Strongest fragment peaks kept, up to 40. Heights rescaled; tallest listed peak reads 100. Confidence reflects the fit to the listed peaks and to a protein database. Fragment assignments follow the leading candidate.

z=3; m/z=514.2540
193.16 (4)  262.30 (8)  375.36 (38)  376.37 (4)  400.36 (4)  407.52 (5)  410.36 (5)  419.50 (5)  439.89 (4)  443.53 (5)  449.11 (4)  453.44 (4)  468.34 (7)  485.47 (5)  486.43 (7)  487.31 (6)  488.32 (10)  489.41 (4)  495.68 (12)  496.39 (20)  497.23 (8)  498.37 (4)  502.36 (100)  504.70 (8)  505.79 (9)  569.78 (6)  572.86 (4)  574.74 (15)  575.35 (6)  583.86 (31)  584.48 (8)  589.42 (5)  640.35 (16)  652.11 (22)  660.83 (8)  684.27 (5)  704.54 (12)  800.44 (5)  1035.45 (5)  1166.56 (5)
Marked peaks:
a(2) 193.16
y(2) 262.30
y(3) 375.36
y(3) 13C 376.37
b(8)-H2O(2+) 410.36
b(8)(2+) 419.50
y(4) 488.32
y(4) 13C 489.41
y(10)-H2O(2+) 572.86
b(11)-H2O(2+) 574.74
b(11)(2+) 583.86
y(5) 589.42
b(12)(2+) 640.35
y(12)-H2O(2+) 652.11
y(12)(2+) 660.83
y(6) 704.54
b(10)-H2O 1035.45
b(11) 1166.56
Call: GYSAEETVDTILSR - 90%
PTMs: none
Molecular formula: C65H105N17O26
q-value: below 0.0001
Observed mass: 1539.740 Da
Residues whose order the peaks leave open: G1-Y2, S3-V8, S13-R14

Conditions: Organisms in this study: Bathymodiolus thermophilus and Bathymodiolus azoricus. The sample: material: gill tissue. Digestion protease: trypsin. Low-resolution MS/MS; allow 0.5 m/z on fragment masses.